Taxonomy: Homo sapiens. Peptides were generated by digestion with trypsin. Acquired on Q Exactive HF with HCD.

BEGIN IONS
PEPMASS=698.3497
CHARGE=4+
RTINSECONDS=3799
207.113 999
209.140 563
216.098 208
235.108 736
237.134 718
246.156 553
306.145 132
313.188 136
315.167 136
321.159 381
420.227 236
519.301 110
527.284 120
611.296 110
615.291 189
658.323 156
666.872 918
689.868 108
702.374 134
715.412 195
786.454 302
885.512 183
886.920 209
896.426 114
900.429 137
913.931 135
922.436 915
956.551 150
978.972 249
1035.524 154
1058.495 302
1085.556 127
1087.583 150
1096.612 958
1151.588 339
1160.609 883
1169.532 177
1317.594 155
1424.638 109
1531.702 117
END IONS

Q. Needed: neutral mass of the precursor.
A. The m/z less the proton mass (1.00728), all multiplied by 4, is 2789.370 Da.

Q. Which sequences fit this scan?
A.
#1 YAATSQVLLPSKDVMQGTDEHVVC[Propionamide]K | secure

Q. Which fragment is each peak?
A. a_2 at 207.113; y_16^2+ at 922.436; b_2 at 235.108; y_2 at 321.159; y_9 at 1058.495; y_17^2+ at 978.972; y_3 at 420.227; int. SQ at 216.098; y_16^3+ at 615.291; y_10-NH3 at 1169.532; int. PSKDVM at 658.323; y_11 at 1317.594; y_18^2+ at 1035.524; y_7 at 900.429; int. PSK at 313.188; int. SQV at 315.167; y_16-NH3^2+ at 913.931; b_3 at 306.145; int. PSKDV at 527.284; y_13 at 1531.702; y_4 at 519.301
Looks chimeric with: HVGM[Oxidation]AVAGLLADAR, 2+, precursor 698.87. Ions: b_2 at 237.134; y_2 at 246.156; b_6 at 611.296; y_7 at 715.412; y_9 at 885.512; y_10 at 956.551; b_12 at 1151.588; y_12 at 1160.609